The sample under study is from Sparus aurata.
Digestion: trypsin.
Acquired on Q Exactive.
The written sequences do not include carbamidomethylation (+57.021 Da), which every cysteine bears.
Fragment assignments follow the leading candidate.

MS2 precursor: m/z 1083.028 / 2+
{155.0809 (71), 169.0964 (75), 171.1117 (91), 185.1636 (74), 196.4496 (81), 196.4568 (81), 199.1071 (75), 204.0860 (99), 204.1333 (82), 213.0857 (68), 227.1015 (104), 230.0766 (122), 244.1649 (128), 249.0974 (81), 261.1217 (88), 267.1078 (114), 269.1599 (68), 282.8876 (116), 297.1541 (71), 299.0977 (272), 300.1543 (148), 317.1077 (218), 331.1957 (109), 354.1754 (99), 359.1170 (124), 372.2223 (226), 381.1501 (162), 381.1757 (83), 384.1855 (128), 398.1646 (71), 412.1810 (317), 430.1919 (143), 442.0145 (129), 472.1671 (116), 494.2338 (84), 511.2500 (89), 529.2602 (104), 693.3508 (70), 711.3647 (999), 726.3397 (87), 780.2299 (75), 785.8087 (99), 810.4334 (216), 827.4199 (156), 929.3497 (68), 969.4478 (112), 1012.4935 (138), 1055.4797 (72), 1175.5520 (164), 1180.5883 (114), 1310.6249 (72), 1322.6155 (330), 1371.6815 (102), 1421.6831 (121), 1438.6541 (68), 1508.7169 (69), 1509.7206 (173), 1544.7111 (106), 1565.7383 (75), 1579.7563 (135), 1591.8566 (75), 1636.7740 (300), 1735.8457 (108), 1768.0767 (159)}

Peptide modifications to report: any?
The answer is no.

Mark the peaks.
mz,ion
155.0809,int(PG)
199.1071,int(PE-28)
227.1015,int(PE)
230.0766,b3
244.1649,y2
299.0977,b4-18
317.1077,b4
331.1957,y3
381.1757,int(PGPE)
412.1810,b5-18
430.1919,b5
511.2500,b6-18
529.2602,b6
693.3508,y7-18
711.3647,y7
726.3397,b9-18
810.4334,y8
1012.4935,y10
1175.5520,y11
1322.6155,y12
1421.6831,y13
1508.7169,y14
1579.7563,y15
1636.7740,y16
1735.8457,y17

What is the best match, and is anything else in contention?
DGGSIVGASVFYSDVPGPESPK (prob. 99%)

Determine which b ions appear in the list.
b3, b4, b5 and b6.

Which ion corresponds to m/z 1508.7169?
That peak, m/z 1508.7169, is y14: the last 14 residues (SVFYSDVPGPESPK), charge 1+.

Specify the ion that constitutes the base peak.
The peak at m/z 711.3647 is y7: the last 7 residues (PGPESPK), charge 1+.